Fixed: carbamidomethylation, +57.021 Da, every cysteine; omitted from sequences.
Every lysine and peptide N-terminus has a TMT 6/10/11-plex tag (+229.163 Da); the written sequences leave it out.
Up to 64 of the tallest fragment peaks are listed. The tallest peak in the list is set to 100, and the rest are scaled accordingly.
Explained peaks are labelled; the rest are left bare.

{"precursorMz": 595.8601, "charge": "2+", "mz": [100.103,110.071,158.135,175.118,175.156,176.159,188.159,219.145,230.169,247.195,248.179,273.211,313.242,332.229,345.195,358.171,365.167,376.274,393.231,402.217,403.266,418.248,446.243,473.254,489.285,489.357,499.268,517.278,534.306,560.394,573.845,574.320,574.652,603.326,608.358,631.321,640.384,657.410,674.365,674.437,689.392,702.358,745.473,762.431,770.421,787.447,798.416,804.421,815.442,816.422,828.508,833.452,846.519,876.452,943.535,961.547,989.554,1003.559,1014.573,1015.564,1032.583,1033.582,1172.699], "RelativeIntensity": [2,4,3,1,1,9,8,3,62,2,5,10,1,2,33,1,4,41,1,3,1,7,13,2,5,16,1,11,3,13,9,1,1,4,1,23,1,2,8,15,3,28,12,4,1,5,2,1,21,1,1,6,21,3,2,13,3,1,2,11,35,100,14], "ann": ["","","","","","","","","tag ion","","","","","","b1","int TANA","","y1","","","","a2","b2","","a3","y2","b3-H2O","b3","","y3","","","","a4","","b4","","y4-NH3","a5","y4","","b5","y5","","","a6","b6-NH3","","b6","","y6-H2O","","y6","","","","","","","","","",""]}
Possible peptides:
1. DTANALK (prob. 99%)
Mods: only the fixed ones
Molecular formula: C46[13C]8H93N11[15N]2O16
Precursor error: -1.3 ppm
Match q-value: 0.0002
Precursor neutral mass: 1189.706 Da
Order not fixed by the main ion series: none

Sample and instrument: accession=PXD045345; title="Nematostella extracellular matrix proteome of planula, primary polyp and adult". The sample comes from Nematostella vectensis. Recorded for this sample: material: decellularized mesoglea (extracellular matrix). Proteins were subjected to digestion with trypsin. Instrument used: Q Exactive.